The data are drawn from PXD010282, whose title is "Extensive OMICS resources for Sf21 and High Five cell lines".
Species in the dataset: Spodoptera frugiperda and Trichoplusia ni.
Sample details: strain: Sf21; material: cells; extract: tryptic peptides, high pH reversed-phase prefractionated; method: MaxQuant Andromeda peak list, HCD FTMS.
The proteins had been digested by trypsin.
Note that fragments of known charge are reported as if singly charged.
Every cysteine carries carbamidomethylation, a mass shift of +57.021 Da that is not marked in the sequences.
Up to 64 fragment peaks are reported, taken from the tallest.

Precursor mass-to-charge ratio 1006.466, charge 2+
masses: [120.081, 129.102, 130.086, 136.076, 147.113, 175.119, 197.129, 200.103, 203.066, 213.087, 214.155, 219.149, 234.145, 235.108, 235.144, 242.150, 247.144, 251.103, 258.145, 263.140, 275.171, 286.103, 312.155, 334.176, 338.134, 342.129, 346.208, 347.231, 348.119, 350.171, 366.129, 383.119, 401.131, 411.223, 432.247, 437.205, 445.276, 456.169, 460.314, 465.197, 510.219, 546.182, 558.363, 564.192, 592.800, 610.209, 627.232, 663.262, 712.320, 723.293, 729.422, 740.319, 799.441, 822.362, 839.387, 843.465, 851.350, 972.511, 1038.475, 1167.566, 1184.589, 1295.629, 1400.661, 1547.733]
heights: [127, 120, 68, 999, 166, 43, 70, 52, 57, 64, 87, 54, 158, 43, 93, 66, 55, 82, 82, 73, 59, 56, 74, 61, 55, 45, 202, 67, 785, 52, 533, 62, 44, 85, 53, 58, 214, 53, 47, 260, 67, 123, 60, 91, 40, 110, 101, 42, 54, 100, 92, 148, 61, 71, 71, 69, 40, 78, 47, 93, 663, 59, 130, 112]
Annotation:
ion	m/z
y1 +K	147.113
y2 +Q	275.171
y3 +A	346.208
y4 +V	445.276
y5 +I	558.363
y7 +GN	729.422
y8 +N	843.465
y9 +E	972.511
y11 +PD	1184.589
y11++	592.800
y13 +SE	1400.661
y14 +F	1547.733
b2 +DS	203.066
b3 +Y	366.129
b4 +V	465.197
y1-H2O	129.102
y1-NH3	130.086
y2-NH3	258.145
y11-NH3	1167.566
y12-H2O	1295.629
b3-H2O	348.119
a3	338.134
a4	437.205
int. AQ	200.103
int. PD	213.087
int. VF-CO	219.149
int. FS	235.108
int. YV-CO	235.144
int. VF	247.144
int. SY	251.103
int. YV	263.140
int. VFS	334.176
int. EPD	342.129
int. SYV	350.171
int. PDEN	456.169
int. PDENGN	627.232
imm F	120.081
imm Y	136.076
Rank 1: DSYVFSEPDENGNIVAQK
Confidence in the match: 99%
Modifications: none | Molecular formula: C87H130N22O33 | Calculated mass: 2010.9171 Da